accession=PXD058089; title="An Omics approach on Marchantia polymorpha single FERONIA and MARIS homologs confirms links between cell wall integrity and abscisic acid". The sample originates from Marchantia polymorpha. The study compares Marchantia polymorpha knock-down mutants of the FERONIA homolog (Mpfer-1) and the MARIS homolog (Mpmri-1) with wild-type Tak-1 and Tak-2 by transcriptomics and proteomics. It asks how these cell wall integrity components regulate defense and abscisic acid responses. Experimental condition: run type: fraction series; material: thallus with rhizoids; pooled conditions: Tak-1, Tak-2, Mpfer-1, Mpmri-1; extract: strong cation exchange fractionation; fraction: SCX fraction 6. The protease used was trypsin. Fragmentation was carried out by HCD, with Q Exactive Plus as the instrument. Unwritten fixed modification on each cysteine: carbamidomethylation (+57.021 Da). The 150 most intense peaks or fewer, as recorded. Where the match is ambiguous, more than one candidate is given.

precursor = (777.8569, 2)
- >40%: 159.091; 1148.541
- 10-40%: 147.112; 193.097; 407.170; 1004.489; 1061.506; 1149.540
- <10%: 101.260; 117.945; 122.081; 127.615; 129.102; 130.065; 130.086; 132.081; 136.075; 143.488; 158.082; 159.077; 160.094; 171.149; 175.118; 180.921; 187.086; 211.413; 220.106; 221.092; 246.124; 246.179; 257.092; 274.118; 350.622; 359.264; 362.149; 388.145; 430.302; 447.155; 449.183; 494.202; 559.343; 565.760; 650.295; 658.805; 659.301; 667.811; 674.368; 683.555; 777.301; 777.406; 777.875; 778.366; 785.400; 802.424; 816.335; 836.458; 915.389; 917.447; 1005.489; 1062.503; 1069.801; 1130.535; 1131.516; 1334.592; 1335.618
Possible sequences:
* GYWSGSDQDEALVK - 0.99
PTMs: none
Elemental formula: C68H99N17O25
Monoisotopic mass: 1553.6998 Da
Mass error: -0.4 ppm
Bond coverage: 12 of 13
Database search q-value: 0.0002
Source protein: proline--tRNA ligase (AXG93_2145s1010, A0A176W001)
Residues: 519-532
Organism: Marchantia polymorpha
Observed mass: 1553.699 Da
Peaks accounted for:
129.102,y1-H2O
130.086,y1-NH3
136.075,imm. Y
147.112,y1
159.091,imm. W
160.094,imm. W 13C
193.097,a2
221.092,b2
246.124,int(WS-CO)
246.179,y2
274.118,int(WS)
359.264,y3
388.145,int(GSDQ)
407.170,b3
430.302,y4
494.202,b4
559.343,y5
565.760,y11-H2O 2+
658.805,y12-H2O 2+
659.301,y12-NH3 2+
667.811,y12 2+
674.368,y6
785.400,y7-NH3
802.424,y7
917.447,y8
1004.489,y9
1005.489,y9 13C
1061.506,y10
1062.503,y10 13C
1130.535,y11-H2O
1131.516,y11-NH3
1148.541,y11
1149.540,y11 13C